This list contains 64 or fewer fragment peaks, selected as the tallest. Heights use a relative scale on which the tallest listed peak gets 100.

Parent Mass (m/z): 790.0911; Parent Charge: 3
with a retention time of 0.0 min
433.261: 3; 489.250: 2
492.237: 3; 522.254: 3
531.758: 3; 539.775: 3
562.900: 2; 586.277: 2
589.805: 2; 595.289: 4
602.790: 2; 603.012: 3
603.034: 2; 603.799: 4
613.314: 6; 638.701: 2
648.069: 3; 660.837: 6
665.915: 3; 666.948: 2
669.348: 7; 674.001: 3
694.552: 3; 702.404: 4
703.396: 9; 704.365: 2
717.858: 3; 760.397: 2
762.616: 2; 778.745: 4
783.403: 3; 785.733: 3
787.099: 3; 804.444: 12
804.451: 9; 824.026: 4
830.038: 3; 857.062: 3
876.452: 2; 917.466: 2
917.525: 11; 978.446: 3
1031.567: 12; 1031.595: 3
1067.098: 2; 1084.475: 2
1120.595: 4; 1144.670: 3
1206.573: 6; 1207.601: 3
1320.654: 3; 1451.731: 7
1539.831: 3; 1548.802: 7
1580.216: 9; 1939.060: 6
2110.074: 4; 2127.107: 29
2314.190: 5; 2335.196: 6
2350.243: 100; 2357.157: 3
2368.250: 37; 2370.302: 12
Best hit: QIGMEVHISTQINITNIETVK
Confidence: probable
Alternatives: n/a
PTMs: none; Monoisotopic mass: 2367.2468 Da; Intensity explained: 39%; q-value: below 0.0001; Source protein: U32 family peptidase (D1631_01570, A0A3M7TBB5); Protein positions: 110-130; Order not fixed by the main ion series: G3-M4, E5-Q11, N16-K21
Fragment annotation:
489.250: b9-H2O++
539.775: b10-H2O++
603.799: b11-H2O++
660.837: b12-NH3++
669.348: b12++
703.396: y6+
717.858: b13-NH3++
804.444: y7+
917.525: y8+
1031.567: y9+
1120.595: y20++
1144.670: y10+
1206.573: b11-H2O+
1320.654: b12-NH3+
1451.731: b13+
1939.060: y17+
2110.074: y19-NH3+
2127.107: y19+
2368.250: precursor+

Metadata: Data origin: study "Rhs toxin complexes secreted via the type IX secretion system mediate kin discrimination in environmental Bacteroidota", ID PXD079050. This one is from Chryseobacterium nematophagum. Sample details: material: culture supernatant (secreted proteins); time: overnight culture; extract: TCA precipitation. Digest: trypsin. Acquisition was done on timsTOF HT.